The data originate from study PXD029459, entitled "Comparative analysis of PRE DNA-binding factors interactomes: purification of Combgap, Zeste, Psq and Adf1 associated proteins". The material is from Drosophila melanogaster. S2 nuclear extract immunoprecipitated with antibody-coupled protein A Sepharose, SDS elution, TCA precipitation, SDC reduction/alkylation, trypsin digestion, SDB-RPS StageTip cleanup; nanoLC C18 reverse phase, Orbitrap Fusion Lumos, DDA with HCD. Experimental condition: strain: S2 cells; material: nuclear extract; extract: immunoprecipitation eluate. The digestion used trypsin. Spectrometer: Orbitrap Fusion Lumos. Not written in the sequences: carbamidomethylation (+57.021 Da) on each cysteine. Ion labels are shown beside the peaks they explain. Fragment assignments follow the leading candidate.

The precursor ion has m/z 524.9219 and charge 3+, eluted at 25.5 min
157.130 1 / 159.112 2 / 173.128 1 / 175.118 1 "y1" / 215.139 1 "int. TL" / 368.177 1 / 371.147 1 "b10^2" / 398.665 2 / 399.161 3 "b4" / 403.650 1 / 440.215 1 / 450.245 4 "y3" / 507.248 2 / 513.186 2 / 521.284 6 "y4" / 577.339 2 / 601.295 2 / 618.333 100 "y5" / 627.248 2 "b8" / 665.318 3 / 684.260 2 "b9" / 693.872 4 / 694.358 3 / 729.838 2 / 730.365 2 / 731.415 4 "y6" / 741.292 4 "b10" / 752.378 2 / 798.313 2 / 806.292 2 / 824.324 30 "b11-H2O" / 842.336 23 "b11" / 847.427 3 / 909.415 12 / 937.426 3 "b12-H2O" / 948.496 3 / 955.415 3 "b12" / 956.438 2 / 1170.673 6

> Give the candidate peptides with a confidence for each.
SSHSGGGGGGTLPAFQR - 0.99

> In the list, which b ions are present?
b4, b8, b9, b10, b11 and b12.